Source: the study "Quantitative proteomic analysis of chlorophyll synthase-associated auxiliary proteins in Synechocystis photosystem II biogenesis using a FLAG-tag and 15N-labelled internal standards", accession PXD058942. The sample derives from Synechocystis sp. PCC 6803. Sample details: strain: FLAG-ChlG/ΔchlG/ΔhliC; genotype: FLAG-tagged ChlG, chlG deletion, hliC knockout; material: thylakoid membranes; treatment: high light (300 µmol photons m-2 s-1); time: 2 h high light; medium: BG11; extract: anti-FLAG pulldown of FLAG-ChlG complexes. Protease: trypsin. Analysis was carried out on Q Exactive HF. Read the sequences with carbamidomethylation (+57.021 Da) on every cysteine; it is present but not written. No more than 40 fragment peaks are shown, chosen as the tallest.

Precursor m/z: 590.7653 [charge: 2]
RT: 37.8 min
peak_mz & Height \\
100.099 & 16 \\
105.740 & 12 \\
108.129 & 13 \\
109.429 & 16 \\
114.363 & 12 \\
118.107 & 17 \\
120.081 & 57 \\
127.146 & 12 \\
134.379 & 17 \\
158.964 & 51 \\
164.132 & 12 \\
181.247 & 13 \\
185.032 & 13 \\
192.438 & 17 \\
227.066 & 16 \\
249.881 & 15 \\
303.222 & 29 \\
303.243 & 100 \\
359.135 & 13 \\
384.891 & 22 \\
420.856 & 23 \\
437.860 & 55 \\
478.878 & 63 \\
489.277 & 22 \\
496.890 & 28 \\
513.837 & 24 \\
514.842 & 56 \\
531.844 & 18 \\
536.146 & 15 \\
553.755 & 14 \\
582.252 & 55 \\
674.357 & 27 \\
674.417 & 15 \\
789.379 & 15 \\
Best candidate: EDFDNALNSR (90%)
Modifications: none
Formula: C48H73N15O20
Precursor mass error: +0.4 ppm
Matched intensity: 21%
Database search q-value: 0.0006
Protein match: Prohibitin (phb, P72754)
Position in protein: 152-161
Residues the ladder does not order: E1-F3, N5-A6, L7-R10
Marked peaks: {"immonium F": 120.081, "b2-H2O": 227.066, "y4": 489.277, "precursor-NH3²⁺": 582.252, "y6": 674.357, "y7": 789.379}